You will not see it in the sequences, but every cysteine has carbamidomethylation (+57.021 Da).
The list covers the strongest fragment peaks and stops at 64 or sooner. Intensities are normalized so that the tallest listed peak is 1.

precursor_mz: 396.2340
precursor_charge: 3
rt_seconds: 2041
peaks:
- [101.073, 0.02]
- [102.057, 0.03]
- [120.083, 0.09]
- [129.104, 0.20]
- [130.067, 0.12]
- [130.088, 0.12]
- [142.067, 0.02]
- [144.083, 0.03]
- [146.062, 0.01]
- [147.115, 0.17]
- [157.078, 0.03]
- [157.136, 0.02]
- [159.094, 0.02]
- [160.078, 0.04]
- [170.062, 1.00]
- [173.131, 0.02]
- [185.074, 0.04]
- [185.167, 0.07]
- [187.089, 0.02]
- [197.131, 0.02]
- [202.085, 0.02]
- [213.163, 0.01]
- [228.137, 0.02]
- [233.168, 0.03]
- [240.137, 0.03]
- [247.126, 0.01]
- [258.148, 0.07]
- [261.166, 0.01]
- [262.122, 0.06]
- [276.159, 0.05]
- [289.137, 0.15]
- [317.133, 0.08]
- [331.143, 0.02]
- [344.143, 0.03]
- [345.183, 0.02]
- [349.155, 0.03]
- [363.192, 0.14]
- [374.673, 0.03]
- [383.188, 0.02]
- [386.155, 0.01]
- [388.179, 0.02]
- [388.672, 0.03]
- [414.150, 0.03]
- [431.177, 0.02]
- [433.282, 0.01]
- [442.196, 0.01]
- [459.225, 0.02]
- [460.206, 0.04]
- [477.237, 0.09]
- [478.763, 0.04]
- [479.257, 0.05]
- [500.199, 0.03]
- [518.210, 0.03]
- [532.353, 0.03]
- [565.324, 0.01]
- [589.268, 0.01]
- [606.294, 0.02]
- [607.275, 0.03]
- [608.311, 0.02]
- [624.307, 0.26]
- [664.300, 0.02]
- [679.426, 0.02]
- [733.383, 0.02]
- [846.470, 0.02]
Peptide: LVQLDDKVEK
How sure: 99%
Mods: none; Elemental formula: C52H91N13O18; Error: +16.5 ppm; Backbone bonds with an ion: 5 of 9; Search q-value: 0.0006; Measured neutral mass: 1185.680 Da; Residues the ladder does not order: L1-V2, D5-V8
Fragment matches: [(147.115, "y_1 +K"), (276.159, "y_2 +E"), (733.383, "y_6"), (846.470, "y_7 +L"), (213.163, "b_2 +LV"), (129.104, "y_1-18"), (130.088, "y_1-17"), (258.148, "y_2-18"), (478.763, "y_8-18^2+"), (479.257, "y_8-17^2+"), (185.167, "a_2"), (101.073, "immonium Q"), (102.057, "immonium E")]

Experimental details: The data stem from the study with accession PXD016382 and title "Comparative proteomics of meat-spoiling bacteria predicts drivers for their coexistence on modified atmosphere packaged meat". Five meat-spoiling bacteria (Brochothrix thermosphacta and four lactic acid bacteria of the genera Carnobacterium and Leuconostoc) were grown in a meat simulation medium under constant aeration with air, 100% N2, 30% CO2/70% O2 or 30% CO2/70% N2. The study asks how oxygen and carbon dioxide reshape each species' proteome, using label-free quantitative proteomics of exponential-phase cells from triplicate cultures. The sample: material: bacterial cells; medium: meat simulation medium; time: exponential growth phase. Protease for the digest: trypsin. MS instrument: Q Exactive HF-X | fragmentation: HCD.